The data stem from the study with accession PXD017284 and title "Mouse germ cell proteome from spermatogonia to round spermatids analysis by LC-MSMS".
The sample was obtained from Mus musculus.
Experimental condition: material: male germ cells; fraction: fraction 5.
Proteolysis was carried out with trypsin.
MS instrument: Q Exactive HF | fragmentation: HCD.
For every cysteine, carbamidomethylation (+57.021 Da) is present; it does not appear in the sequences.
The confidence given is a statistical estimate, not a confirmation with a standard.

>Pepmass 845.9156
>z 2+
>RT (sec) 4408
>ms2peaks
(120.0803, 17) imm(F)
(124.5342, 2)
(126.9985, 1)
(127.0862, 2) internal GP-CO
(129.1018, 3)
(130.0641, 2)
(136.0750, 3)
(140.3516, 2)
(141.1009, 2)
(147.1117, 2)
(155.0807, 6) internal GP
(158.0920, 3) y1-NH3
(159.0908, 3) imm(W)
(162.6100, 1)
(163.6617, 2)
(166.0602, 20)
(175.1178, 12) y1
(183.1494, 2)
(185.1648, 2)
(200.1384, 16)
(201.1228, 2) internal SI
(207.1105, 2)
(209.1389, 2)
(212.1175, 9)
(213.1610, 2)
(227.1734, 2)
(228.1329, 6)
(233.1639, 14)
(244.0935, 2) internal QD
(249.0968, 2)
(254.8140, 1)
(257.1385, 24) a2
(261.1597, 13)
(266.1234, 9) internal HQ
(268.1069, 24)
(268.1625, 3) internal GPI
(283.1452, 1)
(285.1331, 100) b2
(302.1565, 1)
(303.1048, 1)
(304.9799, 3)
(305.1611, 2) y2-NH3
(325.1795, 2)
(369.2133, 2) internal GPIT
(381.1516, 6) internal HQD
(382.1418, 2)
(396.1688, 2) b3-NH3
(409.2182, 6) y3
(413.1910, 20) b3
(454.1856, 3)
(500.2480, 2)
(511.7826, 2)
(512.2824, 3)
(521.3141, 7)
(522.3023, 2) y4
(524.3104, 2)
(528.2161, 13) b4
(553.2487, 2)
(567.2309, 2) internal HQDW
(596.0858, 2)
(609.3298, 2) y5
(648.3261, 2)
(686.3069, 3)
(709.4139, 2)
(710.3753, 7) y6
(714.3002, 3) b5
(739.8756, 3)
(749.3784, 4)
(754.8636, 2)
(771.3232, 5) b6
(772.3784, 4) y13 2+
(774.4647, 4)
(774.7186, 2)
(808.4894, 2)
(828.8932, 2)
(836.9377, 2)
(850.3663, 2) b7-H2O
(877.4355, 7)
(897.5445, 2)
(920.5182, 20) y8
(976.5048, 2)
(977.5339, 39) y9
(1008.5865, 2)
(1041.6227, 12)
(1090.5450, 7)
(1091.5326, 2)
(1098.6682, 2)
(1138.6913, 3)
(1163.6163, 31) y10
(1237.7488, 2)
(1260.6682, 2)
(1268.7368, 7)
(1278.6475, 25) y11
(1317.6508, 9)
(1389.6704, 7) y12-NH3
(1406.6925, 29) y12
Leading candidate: FHQDWGPITSISFR, 0.99
Chemical formula: C79H111N21O21
Calculated monoisotopic mass: 1689.8263 Da
Precursor mass error: -5.7 ppm
Cleavages seen: 11 of 13
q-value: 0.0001
Protein match: WD repeat domain 36 (Wdr36, Q3TAQ9)
Position in protein: 232-245
Species: Mus musculus
Order not fixed by the main ion series: P7-I8, S12-F13